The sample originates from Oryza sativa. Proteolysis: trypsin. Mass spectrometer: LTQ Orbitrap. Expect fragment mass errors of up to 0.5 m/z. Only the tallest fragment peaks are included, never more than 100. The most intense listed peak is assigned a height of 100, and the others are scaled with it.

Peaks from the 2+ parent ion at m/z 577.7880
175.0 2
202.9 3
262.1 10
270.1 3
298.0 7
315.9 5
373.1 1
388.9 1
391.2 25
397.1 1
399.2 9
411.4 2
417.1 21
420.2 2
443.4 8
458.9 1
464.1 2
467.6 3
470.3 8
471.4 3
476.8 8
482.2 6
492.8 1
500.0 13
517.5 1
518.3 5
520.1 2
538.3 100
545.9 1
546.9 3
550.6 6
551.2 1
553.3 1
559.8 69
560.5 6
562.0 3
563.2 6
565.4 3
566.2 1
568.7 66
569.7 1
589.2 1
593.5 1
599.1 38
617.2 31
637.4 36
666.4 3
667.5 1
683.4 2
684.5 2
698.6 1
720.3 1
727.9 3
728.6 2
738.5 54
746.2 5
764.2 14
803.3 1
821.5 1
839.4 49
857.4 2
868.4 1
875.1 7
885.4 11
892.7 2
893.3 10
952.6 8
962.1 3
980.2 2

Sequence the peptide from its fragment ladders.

The precursor at m/z 577.7880, charge 2+, has a neutral mass of 1153.561 Da.

We read the y series from the C-terminus, starting from water plus a proton (19.018):
y2 262.1: +243.1 = a gap consistent with D + K/Q, or E + N, or G + W, or R + S
y3 391.2: +129.1 = E
y4 538.3: +147.1 = F
y5 637.4: +99.1 = V
y6 738.5: +101.1 = T
y7 839.4: +100.9 = T
y8 952.6: +113.2 = L/I
Beyond the last y ion, up to the whole peptide (MH+): 202.0 = a gap consistent with A + M, or D + S, or T + T

The b-ion series, read from the N-terminus, with a start of 1.007 (one proton):
b2 202.9: +201.9 = a gap consistent with A + M, or D + S, or T + T
b4 417.1: +214.2 = a gap consistent with D + V, or L/I + T
b5 518.3: +101.2 = T
b6 617.2: +98.9 = V
b7 764.2: +147.0 = F
b8 893.3: +129.1 = E
What is left from the last b ion to MH+ less water: 243.3 = a gap consistent with D + K/Q, or E + N, or G + W, or R + S

The steps fix <201.9>LTTVFE<243.1>, where a mass stands for residues that they leave open. Leu and Ile weigh the same, so both are written L.

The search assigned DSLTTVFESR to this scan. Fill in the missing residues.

- DS: calculated 202.059, observed 201.9
- SR: calculated 243.133, observed 243.1
Whole peptide: calculated 1153.562 Da, measured 1153.561.

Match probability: 99%
Assignments:
538.3,y4
568.7,prec-H2O^2
738.5,y6
839.4,y7
637.4,y5
617.2,b6
391.2,y3
417.1,b4
764.2,b7
262.1,y2
893.3,b8
399.2,b4-H2O
952.6,y8
476.8,y8^2
298.0,b3-H2O
518.3,b5
202.9,b2
420.2,y7^2